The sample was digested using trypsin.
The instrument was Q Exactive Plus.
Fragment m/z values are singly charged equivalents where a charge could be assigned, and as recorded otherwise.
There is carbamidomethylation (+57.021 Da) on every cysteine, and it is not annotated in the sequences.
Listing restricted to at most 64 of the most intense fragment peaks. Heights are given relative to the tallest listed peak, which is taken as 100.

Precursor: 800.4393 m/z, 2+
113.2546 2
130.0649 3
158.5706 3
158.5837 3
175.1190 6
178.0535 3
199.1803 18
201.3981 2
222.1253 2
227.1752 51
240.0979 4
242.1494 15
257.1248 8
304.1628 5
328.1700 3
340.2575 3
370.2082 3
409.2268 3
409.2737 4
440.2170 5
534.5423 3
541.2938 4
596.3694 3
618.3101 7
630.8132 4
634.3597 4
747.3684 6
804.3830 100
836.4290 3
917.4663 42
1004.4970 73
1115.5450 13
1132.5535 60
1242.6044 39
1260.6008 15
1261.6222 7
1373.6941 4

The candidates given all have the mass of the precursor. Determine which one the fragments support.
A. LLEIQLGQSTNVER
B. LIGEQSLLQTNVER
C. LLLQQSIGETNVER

Option C. Ion types: b and y; matched: 5 for A, 6 for B and 14 for C.

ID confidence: 99%
Peak annotations: y1 = 175.1190 | y2 = 304.1628 | y5 = 618.3101 | y6 = 747.3684 | y7 = 804.3830 | y8 = 917.4663 | y9 = 1004.4970 | y10 = 1132.5535 | y11 = 1260.6008 | y11++ = 630.8132 | y12 = 1373.6941 | b2 = 227.1752 | b3 = 340.2575 | b5 = 596.3694 | y10-NH3 = 1115.5450 | y11-H2O = 1242.6044 | a2 = 199.1803 | int(LQ) = 242.1494 | int(QQ) = 257.1248 | int(LQQ) = 370.2082